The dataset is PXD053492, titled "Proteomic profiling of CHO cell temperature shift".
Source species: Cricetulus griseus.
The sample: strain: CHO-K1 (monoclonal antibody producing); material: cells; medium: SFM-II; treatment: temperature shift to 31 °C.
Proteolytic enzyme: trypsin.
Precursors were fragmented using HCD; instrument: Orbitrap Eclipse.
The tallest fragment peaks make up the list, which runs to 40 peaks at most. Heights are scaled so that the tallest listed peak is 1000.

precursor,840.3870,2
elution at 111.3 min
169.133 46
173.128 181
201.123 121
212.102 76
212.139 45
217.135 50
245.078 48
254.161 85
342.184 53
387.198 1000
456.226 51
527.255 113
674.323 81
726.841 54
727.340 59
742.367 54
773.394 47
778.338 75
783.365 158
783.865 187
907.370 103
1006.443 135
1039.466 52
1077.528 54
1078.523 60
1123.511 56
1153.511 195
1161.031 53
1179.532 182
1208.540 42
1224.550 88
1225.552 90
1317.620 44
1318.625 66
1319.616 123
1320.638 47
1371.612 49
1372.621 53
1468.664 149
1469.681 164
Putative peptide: GGPPFAFVEFEDPRD
How sure: 0.99
Alternatives: none close
Modified residues: none; Monoisotopic mass: 1678.7627 Da; Precursor error: -2.0 ppm; Explained intensity: 63%; Cleavages seen: 9 of 14; Neutral mass: 1678.759 Da; Specificity: one end was not made by the enzyme
Ions assigned:
y3 387.20
y6 778.34
y7 907.37
y8 1006.44
y9 1153.51
y10 1224.55
y11 1371.61
y12 1468.66
y13^2+ 783.37
b3 212.10
b5 456.23
b6 527.26
b7 674.32
b8 773.39
b13-H2O 1372.62
ED internal 245.08
PR internal 254.16
y13^2+ isotope 783.87
y10 isotope 1225.55